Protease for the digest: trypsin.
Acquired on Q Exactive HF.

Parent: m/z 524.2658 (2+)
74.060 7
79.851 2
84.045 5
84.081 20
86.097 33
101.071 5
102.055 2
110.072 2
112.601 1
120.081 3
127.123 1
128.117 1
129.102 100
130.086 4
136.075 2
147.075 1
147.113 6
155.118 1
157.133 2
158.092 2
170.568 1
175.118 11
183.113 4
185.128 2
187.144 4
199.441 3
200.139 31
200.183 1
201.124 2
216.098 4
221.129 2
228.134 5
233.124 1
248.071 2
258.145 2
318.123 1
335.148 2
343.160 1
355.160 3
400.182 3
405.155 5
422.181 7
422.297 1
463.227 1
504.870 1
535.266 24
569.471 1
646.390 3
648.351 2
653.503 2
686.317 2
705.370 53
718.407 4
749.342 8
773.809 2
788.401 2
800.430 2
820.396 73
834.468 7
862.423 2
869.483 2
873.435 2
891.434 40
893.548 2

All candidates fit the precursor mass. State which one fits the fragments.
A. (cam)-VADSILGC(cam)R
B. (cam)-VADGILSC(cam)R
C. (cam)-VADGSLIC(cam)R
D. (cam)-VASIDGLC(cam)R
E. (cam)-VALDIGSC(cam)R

B fits best.

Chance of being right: 0.85
Annotation: y1 +R at 175.118, y2 +C(cam) at 335.148, y3 +S at 422.181, y4 +L at 535.266, y5 +I at 648.351, y6 +G at 705.370, y7 +D at 820.396, y8 +A at 891.434, b2 +(cam)-VA at 228.134, b3 +D at 343.160, b4 +G at 400.182, y1-NH3 at 158.092, y2-NH3 at 318.123, y3-NH3 at 405.155, a1 at 129.102, a2 at 200.139, int. LS-H2O at 183.113, int. LS at 201.124, int. SC(cam) at 248.071, imm L/I at 86.097